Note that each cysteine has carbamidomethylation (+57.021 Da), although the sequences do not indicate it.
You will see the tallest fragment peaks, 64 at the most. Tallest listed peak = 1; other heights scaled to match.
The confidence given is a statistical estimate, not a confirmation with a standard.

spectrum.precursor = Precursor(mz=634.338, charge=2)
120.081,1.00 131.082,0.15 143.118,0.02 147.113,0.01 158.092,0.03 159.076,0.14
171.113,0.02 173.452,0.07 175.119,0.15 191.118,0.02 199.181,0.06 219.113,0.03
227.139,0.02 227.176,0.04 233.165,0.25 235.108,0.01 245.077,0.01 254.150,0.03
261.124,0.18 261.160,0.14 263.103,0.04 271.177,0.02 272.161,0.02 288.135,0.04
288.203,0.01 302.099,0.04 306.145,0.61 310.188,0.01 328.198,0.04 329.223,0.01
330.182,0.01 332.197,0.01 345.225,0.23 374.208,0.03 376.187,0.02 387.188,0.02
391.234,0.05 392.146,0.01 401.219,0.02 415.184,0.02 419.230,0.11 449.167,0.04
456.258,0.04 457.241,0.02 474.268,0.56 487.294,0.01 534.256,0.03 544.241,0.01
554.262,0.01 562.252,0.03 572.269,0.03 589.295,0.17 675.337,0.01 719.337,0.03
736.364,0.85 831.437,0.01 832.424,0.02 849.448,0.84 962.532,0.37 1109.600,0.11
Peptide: SAFLIFDEGIR [confident]
Molecular formula: C59H90N14O17
Intensity explained: 93%
Source protein: Urocanate reductase (HMPREF0397_1462, D5RE27)
Position in protein: 422-432
Species: Fusobacterium nucleatum
Residues whose order the peaks leave open: S1-A2
Fragment ions:
| m/z | ion |
|---|---|
| 120.081 | imm F |
| 131.082 | a2 |
| 143.118 | int. GI-CO |
| 158.092 | y1-NH3 |
| 159.076 | b2 |
| 171.113 | int. GI |
| 175.119 | y1 |
| 191.118 | int. AF-CO |
| 199.181 | int. LI-CO |
| 219.113 | int. AF |
| 227.176 | int. LI |
| 233.165 | int. FL-CO |
| 235.108 | int. FD-CO |
| 245.077 | int. DE |
| 261.160 | int. FL |
| 263.103 | int. FD |
| 271.177 | y2-NH3 |
| 288.135 | b3-H2O |
| 288.203 | y2 |
| 302.099 | int. DEG |
| 306.145 | b3 |
| 328.198 | y3-NH3 |
| 332.197 | int. AFL |
| 345.225 | y3 |
| 376.187 | int. IFD |
| 391.234 | a4 |
| 392.146 | int. FDE |
| 401.219 | b4-H2O |
| 415.184 | int. DEGI |
| 419.230 | b4 |
| 449.167 | int. FDEG |
| 456.258 | y4-H2O |
| 457.241 | y4-NH3 |
| 474.268 | y4 |
| 572.269 | y5-NH3 |
| 589.295 | y5 |
| 719.337 | y6-NH3 |
| 736.364 | y6 |
| 831.437 | y7-H2O |
| 832.424 | y7-NH3 |
| 849.448 | y7 |
| 962.532 | y8 |
| 1109.600 | y9 |

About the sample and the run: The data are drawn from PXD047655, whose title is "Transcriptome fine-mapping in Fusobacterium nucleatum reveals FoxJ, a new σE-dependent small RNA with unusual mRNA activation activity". Sampled organism(s): Fusobacterium nucleatum subsp. nucleatum ATCC 23726. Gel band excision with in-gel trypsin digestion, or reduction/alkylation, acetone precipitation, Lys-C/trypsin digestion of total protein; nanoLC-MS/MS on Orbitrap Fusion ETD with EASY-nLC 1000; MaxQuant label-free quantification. Sample details: strain: ATCC 23726; material: cells; genome: NZ_CP028109.1. Enzyme used for proteolysis: trypsin. Note that the data were acquired on Orbitrap Fusion with HCD fragmentation.